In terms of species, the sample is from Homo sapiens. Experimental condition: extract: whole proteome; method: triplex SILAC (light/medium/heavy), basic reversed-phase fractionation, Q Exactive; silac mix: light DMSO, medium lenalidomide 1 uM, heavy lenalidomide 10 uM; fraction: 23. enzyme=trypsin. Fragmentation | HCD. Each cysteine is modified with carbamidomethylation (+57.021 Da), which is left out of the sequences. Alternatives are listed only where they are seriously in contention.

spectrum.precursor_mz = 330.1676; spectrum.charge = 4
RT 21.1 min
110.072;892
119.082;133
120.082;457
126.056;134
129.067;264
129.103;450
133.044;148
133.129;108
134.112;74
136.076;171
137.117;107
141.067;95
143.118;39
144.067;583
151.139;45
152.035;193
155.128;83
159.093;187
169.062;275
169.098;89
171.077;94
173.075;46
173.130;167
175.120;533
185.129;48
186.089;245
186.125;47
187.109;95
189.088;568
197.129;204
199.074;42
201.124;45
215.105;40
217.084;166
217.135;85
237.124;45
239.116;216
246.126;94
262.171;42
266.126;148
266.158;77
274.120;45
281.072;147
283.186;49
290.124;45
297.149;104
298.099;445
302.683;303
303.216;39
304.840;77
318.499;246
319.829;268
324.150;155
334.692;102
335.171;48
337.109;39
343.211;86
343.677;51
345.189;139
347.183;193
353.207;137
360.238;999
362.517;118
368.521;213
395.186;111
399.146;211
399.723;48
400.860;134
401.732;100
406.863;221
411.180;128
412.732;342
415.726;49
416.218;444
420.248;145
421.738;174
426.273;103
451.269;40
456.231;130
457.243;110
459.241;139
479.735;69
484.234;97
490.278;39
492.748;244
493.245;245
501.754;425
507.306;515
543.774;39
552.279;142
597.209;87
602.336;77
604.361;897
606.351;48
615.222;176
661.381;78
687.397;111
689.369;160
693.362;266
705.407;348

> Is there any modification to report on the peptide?
No modifications to list.

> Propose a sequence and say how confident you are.
VDTCHTPFGKR
ID confidence: 0.99

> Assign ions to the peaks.
mz,ion
110.07,imm(H)
120.08,imm(F)
133.04,imm(C(cam))
175.12,y1+
186.13,int GK
187.11,a2+
189.09,int DT-CO
199.07,int DT-H2O
215.11,b2+
217.08,int DT
239.12,int HT
298.10,int CH
302.68,y5++
303.22,y2+
343.21,y3-NH3+
353.21,y6++
360.24,y3+
368.52,y9+++
399.15,int TCH
406.86,y10+++
412.73,y7-H2O++
421.74,y7++
490.28,y4-NH3+
492.75,y8-H2O++
493.25,y8-NH3++
501.75,y8++
507.31,y4+
552.28,y9++
604.36,y5+
687.40,y6-H2O+
705.41,y6+

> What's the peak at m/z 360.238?
The peak at m/z 360.238 is assigned to y3+, which represents the last 3 residues (GKR), charge 1+.